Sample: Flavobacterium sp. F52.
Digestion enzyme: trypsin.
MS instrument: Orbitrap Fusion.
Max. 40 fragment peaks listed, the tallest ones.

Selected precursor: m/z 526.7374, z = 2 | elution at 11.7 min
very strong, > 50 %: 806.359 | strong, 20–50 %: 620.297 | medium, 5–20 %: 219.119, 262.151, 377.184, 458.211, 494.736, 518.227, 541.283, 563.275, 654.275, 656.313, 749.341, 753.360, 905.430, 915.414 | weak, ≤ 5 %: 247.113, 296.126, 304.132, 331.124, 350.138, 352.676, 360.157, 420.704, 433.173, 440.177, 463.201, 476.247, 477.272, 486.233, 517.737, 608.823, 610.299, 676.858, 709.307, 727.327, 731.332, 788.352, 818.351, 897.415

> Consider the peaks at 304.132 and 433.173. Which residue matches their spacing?
The difference is 129.041, which corresponds to glutamate (E), residue mass 129.043.

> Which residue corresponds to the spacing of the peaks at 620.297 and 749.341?
Gap: 129.044 | Match: glutamate (E) | Residue mass: 129.043

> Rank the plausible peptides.
M(ox)VGEGSVDSR
Match confidence: very strong, 99%
Not ruled out: -

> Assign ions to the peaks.
262.15 is y2 +SR | 377.18 is y3 +D | 476.25 is y4 +V | 563.28 is y5 +S | 620.30 is y6 +G | 749.34 is y7 +E | 806.36 is y8 +G | 905.43 is y9 +V | 247.11 is b2 +M(ox)V | 304.13 is b3 +G | 433.17 is b4 +E | 360.16 is y3-NH3 | 731.33 is y7-H2O | 788.35 is y8-H2O | 727.33 is b8-CH4SO | 219.12 is a2 | 494.74 is p-CH4SO(2+) | 517.74 is p-H2O(2+) | 518.23 is p-NH3(2+) | 331.12 is internal-GEGS

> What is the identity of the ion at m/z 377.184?
The peak at m/z 377.184 is the ion y3, which here means the last 3 residues (DSR), charge 1+.